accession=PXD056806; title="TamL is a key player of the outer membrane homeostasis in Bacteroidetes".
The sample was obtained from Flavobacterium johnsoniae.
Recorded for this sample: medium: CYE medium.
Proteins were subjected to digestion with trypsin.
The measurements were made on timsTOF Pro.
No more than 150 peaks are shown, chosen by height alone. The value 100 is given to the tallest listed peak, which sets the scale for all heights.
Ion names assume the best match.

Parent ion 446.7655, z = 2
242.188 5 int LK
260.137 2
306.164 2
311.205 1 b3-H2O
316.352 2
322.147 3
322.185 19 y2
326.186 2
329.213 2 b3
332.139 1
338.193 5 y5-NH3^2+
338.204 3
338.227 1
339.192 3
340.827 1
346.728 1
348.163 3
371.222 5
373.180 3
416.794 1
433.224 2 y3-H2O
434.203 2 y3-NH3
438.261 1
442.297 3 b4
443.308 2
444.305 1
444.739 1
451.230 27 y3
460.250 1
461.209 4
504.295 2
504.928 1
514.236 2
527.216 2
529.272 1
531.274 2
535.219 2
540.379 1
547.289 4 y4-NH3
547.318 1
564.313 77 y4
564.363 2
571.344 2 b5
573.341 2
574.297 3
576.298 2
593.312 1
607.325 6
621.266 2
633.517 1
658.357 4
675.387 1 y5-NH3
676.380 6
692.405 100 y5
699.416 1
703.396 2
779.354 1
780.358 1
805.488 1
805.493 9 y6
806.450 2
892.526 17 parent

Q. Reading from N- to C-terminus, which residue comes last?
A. R (arginine).

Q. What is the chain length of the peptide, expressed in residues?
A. Residues: 7.

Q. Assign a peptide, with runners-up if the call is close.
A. SLKIEFR - confident, 99%

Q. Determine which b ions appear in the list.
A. b3, b4 and b5.